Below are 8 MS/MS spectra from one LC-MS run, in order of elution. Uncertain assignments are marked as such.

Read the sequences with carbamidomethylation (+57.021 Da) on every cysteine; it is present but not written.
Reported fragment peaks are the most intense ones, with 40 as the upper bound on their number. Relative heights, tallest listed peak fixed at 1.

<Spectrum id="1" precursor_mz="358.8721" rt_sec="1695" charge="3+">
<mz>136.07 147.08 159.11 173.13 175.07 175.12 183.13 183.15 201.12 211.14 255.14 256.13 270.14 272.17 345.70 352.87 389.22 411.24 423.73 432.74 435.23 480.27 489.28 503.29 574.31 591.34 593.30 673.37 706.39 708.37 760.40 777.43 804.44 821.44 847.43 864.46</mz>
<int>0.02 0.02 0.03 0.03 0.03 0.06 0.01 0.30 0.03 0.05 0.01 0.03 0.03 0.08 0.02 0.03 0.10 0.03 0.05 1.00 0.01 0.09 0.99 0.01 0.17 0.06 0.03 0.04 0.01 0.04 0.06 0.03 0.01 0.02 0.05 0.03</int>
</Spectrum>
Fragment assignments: 136.07 [Imm-Y], 147.08 [int SS-CO], 173.13 [int LS-CO], 175.07 [int SS], 175.12 [y1], 183.15 [a2], 201.12 [int LS], 211.14 [b2], 255.14 [y2-NH3], 272.17 [y2], 345.70 [y5²⁺], 352.87 [p-H2O³⁺], 389.22 [y6²⁺], 411.24 [y3-NH3], 423.73 [y7-H2O²⁺], 432.74 [y7²⁺], 480.27 [y8-H2O²⁺], 489.28 [y8²⁺], 574.31 [y4-NH3], 591.34 [y4], 673.37 [y5-NH3], 760.40 [y6-NH3], 777.43 [y6], 847.43 [y7-NH3], 864.46 [y7]
Suggested sequence: PLSSVYRPR, very strong, 99%
Molecular formula: C48H79N15O13 | Monoisotopic mass: 1073.5982 Da

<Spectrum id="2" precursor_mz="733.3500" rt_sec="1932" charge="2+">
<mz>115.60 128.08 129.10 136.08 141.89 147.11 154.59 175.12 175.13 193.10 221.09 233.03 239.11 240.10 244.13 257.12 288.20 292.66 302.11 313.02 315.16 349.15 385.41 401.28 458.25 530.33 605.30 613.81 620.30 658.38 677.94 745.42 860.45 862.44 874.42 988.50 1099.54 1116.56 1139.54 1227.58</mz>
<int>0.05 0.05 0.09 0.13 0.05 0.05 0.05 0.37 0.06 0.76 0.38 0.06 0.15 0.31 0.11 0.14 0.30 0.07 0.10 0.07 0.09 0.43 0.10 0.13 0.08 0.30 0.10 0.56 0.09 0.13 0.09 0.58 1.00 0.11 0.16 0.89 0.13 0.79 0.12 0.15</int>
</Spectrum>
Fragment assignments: 136.08 [Imm-Y], 175.12 [y1], 193.10 [a2], 221.09 [b2], 257.12 [int QQ], 288.20 [y2], 349.15 [b3], 401.28 [y3], 530.33 [y4], 613.81 [y10-H2O²⁺], 658.38 [y5], 745.42 [y6], 860.45 [y7], 988.50 [y8], 1099.54 [y9-NH3], 1116.56 [y9], 1227.58 [y10-NH3]
Suggested sequence: GYQQQDSQELLR at M+1, strong, 85%
Molecular formula: C61H97N19O23 | Monoisotopic mass: 1463.7005 Da

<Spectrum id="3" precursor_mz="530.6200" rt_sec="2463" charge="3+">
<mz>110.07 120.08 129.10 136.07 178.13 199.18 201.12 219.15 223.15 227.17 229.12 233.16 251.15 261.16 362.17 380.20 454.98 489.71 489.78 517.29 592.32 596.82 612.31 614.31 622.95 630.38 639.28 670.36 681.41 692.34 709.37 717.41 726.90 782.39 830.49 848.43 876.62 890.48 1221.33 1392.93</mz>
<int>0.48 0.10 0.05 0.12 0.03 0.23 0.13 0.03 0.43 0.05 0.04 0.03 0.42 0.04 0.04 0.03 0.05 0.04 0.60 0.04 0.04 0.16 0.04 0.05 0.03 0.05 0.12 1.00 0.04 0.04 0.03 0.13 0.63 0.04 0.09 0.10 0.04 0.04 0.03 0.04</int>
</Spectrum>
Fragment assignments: 110.07 [Imm-H], 120.08 [Imm-F], 136.07 [Imm-Y], 201.12 [int DL-CO], 223.15 [a2], 229.12 [int DL], 251.15 [b2], 362.17 [int FVD], 380.20 [b3-H2O], 489.78 [y8²⁺], 596.82 [y10²⁺], 612.31 [b5], 670.36 [y11²⁺], 692.34 [y5-NH3], 709.37 [y5], 726.90 [y12²⁺], 848.43 [y7-NH3]
Suggested sequence: HLFVDLGVYTRNR, strong, 90%
Molecular formula: C72H112N22O19 | Monoisotopic mass: 1588.8474 Da

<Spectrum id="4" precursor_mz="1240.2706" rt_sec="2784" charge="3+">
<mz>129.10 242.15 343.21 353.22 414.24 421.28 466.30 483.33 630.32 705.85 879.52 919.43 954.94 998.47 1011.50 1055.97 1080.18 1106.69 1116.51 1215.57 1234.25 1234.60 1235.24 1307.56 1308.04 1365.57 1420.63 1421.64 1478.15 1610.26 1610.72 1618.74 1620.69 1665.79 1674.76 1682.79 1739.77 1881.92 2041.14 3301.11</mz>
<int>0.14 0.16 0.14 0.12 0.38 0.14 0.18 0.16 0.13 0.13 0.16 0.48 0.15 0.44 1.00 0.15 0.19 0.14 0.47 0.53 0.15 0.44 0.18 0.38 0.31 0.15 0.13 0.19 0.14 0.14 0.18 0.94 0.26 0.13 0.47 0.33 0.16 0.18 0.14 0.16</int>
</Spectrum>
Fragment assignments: 242.15 [int LQ], 343.21 [y3], 414.24 [y4], 466.30 [b4-NH3], 483.33 [b4], 630.32 [y6], 879.52 [b8], 919.43 [y17²⁺], 954.94 [y18²⁺], 998.47 [y19²⁺], 1011.50 [y9], 1055.97 [y20²⁺], 1215.57 [y11], 1234.25 [p-H2O³⁺], 1234.60 [p-NH3³⁺], 1307.56 [y25²⁺], 1420.63 [y27²⁺], 1478.15 [y28²⁺], 1618.74 [y31²⁺], 1682.79 [y32²⁺], 1881.92 [b18]
Suggested sequence: KILQPALDLLGSEDDDSAPETTGHGFPHFSEAPAR, strong, 90%
Molecular formula: C163H248N44O56 | Monoisotopic mass: 3717.7911 Da

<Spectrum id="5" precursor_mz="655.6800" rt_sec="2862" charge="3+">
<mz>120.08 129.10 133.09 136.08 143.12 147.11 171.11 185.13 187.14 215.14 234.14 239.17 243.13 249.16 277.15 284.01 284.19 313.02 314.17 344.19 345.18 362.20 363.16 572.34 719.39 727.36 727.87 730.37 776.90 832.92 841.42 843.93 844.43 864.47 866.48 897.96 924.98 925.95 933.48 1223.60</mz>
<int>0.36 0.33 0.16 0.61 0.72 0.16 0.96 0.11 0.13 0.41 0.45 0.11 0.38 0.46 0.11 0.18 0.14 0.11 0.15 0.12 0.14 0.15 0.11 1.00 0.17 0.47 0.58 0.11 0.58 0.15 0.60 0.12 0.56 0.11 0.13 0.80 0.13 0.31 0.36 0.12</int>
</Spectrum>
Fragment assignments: 120.08 [Imm-F], 129.10 [y1-H2O], 143.12 [a2], 147.11 [y1], 171.11 [b2], 185.13 [int AL], 215.14 [int LE-CO], 234.14 [y2], 243.13 [int LE], 284.19 [b3], 314.17 [int ALE], 344.19 [y3-H2O], 345.18 [y3-NH3], 362.20 [y3], 572.34 [y5], 719.39 [y6], 727.36 [y12²⁺], 727.87 [y12²⁺ isotope], 776.90 [y13²⁺], 841.42 [y14²⁺], 866.48 [y7], 897.96 [y15²⁺], 924.98 [y16-NH3²⁺], 933.48 [y16²⁺]
Suggested sequence: VALEVTEDNKFFPIQSK, very strong, 99%
Molecular formula: C90H141N21O28 | Monoisotopic mass: 1964.0255 Da

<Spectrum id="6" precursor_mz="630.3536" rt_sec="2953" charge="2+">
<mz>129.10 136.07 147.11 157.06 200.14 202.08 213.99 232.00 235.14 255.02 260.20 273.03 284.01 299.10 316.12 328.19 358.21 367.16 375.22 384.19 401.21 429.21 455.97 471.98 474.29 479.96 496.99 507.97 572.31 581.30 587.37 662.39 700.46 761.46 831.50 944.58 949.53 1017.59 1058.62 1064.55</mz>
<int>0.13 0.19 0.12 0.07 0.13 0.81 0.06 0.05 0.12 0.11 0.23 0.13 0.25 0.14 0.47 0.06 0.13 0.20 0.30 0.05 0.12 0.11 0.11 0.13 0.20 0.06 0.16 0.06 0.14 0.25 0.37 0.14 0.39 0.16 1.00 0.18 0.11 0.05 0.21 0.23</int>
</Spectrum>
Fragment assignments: 129.10 [y1-H2O], 147.11 [y1], 202.08 [b2], 260.20 [y2], 299.10 [b3-NH3], 316.12 [b3], 328.19 [int LVD], 358.21 [int IMI], 375.22 [y3], 401.21 [a4], 429.21 [b4], 474.29 [y4], 587.37 [y5], 700.46 [y6], 831.50 [y7], 944.58 [y8], 1058.62 [y9]
Suggested sequence: SNNIMILVDLK, very strong, 99%
Molecular formula: C55H98N14O17S | Monoisotopic mass: 1258.6955 Da

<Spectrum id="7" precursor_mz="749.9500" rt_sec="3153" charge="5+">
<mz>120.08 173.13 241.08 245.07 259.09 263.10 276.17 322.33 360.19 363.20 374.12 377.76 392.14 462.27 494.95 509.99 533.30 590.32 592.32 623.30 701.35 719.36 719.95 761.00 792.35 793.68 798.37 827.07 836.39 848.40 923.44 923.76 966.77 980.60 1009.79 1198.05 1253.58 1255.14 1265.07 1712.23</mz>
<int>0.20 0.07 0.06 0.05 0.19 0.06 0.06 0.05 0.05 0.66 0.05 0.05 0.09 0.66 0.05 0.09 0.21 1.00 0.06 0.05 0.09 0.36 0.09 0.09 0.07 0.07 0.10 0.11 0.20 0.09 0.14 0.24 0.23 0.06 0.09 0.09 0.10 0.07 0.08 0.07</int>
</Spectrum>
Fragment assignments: 120.08 [Imm-F], 241.08 [int EE-H2O], 245.07 [int ED], 259.09 [int EE], 263.10 [int FD], 276.17 [y2], 360.19 [y7²⁺], 363.20 [y3], 374.12 [int DEE], 392.14 [int FDE], 462.27 [y4], 533.30 [y5], 590.32 [y6], 701.35 [y7-H2O], 719.36 [y7], 792.35 [b13-NH3²⁺], 798.37 [b20³⁺], 848.40 [y8], 923.44 [b23³⁺], 1253.58 [b21²⁺]
Suggested sequence: LQHEDTFNNLMKESSKFDDLIFDEEEGAVSTR at M+1, moderate, 75%; else LQHEDTFN(deam)NLMKESSKFDDLIFDEEEGAVSTR, very weak, 5%

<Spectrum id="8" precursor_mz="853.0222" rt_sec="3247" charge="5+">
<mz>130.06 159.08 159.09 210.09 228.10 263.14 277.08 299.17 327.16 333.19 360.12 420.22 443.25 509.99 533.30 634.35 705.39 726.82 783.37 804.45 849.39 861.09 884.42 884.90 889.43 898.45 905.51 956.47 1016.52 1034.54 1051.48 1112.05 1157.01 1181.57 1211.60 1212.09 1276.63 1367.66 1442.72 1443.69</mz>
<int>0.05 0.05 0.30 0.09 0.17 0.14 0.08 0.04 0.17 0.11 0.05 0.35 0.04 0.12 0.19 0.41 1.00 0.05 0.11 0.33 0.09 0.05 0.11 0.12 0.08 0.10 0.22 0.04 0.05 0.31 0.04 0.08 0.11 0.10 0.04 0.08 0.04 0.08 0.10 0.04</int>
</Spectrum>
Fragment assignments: 159.08 [b2], 159.09 [Imm-W], 228.10 [b3-H2O], 277.08 [int M(ox)E], 299.17 [int GQI], 327.16 [b4-H2O], 333.19 [y3], 420.22 [y4], 443.25 [int SIEL], 533.30 [y5], 634.35 [y6], 705.39 [y7], 804.45 [y8], 898.45 [b9-NH3], 905.51 [y9], 1016.52 [y10-H2O], 1034.54 [y10], 1181.57 [y11], 1367.66 [y12]
Suggested sequence: GTSVQSIELVLPPHANHHGNTFGGQIMAWM(ox)ETVATISASR, strong, 85%
Molecular formula: C185H290N54O58S2 | Monoisotopic mass: 4260.0844 Da

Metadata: Source species: Homo sapiens. Enzyme used for proteolysis: trypsin. Fragmentation was done with HCD.